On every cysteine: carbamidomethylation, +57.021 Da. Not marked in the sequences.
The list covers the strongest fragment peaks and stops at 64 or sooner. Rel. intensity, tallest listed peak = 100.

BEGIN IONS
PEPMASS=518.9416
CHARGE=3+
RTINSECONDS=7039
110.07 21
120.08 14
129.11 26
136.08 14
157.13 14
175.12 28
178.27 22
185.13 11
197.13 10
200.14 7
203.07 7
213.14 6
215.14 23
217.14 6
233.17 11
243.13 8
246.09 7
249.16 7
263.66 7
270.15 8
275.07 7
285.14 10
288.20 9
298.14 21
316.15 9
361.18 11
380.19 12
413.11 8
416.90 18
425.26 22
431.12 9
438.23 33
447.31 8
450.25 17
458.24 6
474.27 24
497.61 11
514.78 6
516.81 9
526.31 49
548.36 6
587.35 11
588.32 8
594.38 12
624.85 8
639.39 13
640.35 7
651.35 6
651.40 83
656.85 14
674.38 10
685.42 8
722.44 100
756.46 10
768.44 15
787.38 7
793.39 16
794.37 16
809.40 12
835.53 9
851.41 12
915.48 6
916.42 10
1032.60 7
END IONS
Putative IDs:
* LEHFIM(+15.99)ELTHLR: confident, 99%
Error: +0.3 ppm; Species: Rhizobium etli; Precursor neutral mass: 1553.803 Da; Order taken from the database: L1-E2
Peak annotations: y1 +R at 175.12 | y2 +L at 288.20 | y3 +H at 425.26 | y3++ at 213.14 | y4 +T at 526.31 | y4++ at 263.66 | y5 +L at 639.39 | y6 +E at 768.44 | y7 +M(+15.99) at 915.48 | y7++ at 458.24 | y8++ +I at 514.78 | y9++ +F at 588.32 | y10++ +H at 656.85 | y10+++ at 438.23 | b2 +LE at 243.13 | b3 +H at 380.19 | b5 +FI at 640.35 | b6 +M(+15.99) at 787.38 | b7 +E at 916.42 | y10-CH4SO++ at 624.85 | a2 at 215.14 | precursor-CH4SO+++ at 497.61 | Imm-H at 110.07 | Imm-F at 120.08

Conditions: The sample analysed here came from Rhizobium etli CFN 42. The proteins were cleaved with trypsin. Fragmentation: HCD; instrument: LTQ.